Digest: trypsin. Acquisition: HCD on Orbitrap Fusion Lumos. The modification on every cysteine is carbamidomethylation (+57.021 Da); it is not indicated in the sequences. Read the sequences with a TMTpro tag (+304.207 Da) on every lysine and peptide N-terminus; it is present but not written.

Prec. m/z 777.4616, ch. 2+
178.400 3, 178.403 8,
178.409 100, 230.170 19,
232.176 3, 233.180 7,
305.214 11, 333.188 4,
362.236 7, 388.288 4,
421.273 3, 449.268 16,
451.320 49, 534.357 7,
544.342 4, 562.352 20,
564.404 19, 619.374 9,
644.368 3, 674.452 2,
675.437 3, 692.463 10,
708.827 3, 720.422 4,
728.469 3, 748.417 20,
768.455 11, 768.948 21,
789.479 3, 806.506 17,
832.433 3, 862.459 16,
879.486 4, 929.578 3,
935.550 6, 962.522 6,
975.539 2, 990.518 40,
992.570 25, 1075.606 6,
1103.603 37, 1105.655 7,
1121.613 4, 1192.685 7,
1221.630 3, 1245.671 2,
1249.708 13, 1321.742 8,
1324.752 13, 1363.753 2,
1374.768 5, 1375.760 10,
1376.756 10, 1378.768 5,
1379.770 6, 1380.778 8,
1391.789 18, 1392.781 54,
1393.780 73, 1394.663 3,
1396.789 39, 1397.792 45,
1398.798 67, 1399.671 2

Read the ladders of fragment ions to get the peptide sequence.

Converting the precursor at m/z 777.4616 (2+) to neutral mass gives 1552.909 Da.

y series read C-terminus first; origin at water plus a proton (19.018):
y1 451.320: +432.302 = K(+304.21)
y2 564.404: +113.084 = L/I
y3 692.463: +128.059 = Q
y4 806.506: +114.043 = N
y5 935.550: +129.044 = E
y6 992.570: +57.020 = G
y7 1105.655: +113.085 = L/I
y8 1192.685: +87.030 = S
Between the last y ion and the whole peptide (MH+): 361.23 = G with the terminal +304.21

b series | from N-terminus | start H+ (1.007):
b1 362.236: +361.229 = G with the terminal +304.21
b2 449.268: +87.032 = S
b3 562.352: +113.084 = L/I
b4 619.374: +57.022 = G
b5 748.417: +129.043 = E
b6 862.459: +114.042 = N
b7 990.518: +128.059 = Q
b8 1103.603: +113.085 = L/I
Last b ion to MH+ minus water: 432.30 = K(+304.21)

The match is GSIGENQIK (calculated mass 1552.907 Da). Telling L from I takes more than these masses.

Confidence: 99%
Fragment annotation: 305.214 = tag ion; 362.236 = b1; 421.273 = a2; 449.268 = b2; 451.320 = y1; 534.357 = a3; 544.342 = b3-H2O; 562.352 = b3; 564.404 = y2; 619.374 = b4; 674.452 = y3-H2O; 675.437 = y3-NH3; 692.463 = y3; 720.422 = a5; 748.417 = b5; 768.455 = precursor-H2O++; 768.948 = precursor-NH3++; 789.479 = y4-NH3; 806.506 = y4; 862.459 = b6; 935.550 = y5; 962.522 = a7; 975.539 = y6-NH3; 990.518 = b7; 992.570 = y6; 1075.606 = a8; 1103.603 = b8; 1105.655 = y7; 1192.685 = y8